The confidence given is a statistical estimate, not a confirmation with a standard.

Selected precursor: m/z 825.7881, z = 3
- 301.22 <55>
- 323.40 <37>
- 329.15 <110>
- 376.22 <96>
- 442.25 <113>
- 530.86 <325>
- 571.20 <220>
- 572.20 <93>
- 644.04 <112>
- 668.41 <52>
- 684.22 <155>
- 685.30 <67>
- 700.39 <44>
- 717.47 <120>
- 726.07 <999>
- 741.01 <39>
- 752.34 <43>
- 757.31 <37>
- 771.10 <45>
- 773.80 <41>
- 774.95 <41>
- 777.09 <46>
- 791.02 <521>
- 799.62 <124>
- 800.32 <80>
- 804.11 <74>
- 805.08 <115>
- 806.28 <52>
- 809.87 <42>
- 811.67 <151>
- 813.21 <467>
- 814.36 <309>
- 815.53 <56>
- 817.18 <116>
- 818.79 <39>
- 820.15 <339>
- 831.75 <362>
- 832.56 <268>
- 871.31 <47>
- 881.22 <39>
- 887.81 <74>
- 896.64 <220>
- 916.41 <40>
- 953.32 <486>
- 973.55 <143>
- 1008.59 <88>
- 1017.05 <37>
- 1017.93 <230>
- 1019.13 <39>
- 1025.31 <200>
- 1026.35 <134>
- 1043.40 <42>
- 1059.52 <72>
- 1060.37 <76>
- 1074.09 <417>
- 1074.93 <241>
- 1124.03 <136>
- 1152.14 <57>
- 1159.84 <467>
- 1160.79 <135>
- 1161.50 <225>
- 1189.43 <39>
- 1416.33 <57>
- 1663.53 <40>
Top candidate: (tmt)-VLELEPDNFEATNELRK(tmt)
Estimated probability: 99%
Modifications: a TMT 6/10/11-plex tag on the N-terminus and a TMT 6/10/11-plex tag on K17 | Mass error: +0.1 ppm | Share of listed intensity explained: 56% | Backbone bonds with an ion: 9 of 16 | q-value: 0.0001 | Source protein: RNA polymerase II-associated protein 3 (Rpap3, Q9D706) | Protein's organism: Mus musculus | Observed mass: 2474.342 Da | Residues the ladder does not order: P6-D7, N8-F9, A11-R16
Fragment matches:
301.22,a1+
329.15,b1+
376.22,y1+
442.25,b2+
530.86,y7++
571.20,b3+
572.20,b3+ isotope
644.04,b9++
684.22,b4+
685.30,b4+ isotope
726.07,y10++
757.31,y4-NH3+
813.21,b5+
814.36,b5+ isotope
831.75,y12++
871.31,y5-NH3+
896.64,y13++
953.32,y14++
1008.59,y15-H2O++
1017.93,y15++
1025.31,b7+
1026.35,b7+ isotope
1043.40,y7-NH3+
1060.37,y7+
1074.09,y16++
1189.43,y8+

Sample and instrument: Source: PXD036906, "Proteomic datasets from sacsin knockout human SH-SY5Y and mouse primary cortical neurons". Taxonomy: Mus musculus. Proteolysis was carried out with trypsin. The data were collected using CID fragmentation. MS2 resolution: low (0.5 m/z tolerance).